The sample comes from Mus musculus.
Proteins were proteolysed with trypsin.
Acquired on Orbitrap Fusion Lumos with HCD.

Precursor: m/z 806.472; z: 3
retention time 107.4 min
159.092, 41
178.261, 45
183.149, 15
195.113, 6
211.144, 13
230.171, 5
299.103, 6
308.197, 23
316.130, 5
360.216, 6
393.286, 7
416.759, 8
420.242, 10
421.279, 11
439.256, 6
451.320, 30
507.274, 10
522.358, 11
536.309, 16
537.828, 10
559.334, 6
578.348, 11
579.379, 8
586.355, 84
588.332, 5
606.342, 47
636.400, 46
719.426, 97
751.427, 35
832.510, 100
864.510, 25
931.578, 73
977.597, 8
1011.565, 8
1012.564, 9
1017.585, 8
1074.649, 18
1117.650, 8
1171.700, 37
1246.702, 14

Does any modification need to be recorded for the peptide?
Yes. Mods: a TMTpro tag on the N-terminus and a TMTpro tag on K17.

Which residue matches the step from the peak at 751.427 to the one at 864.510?
They sit 113.083 apart, and that matches leucine or isoleucine (L/I) (residue mass 113.084).

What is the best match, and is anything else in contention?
{"[TMTpro]-DSVLLVWEPPIIDGGAK[TMTpro]": "99%"}

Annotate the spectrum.
b5 = 832.510, b4 = 719.426, y9^2 = 586.355, b6 = 931.578, b3 = 606.342, y4 = 636.400, Imm-W = 159.092, y9 = 1171.700, y5 = 751.427, y1 = 451.320, y6 = 864.510, internal PPI = 308.197, y8 = 1074.649, internal PPIID = 536.309, internal PI-CO = 183.149, b8 = 1246.702, internal PI = 211.144, internal PPII = 421.279, a3 = 578.348, y2 = 522.358, b2 = 507.274, b1 = 420.242, y8^2 = 537.828, y7 = 977.597, b7 = 1117.650, y3 = 579.379, internal PP = 195.113, internal PIID = 439.256, b3-H2O = 588.332, internal WE = 316.130

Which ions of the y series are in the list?
y1, y2, y3, y4, y5, y6, y7, y8 and y9.

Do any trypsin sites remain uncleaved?
There are none.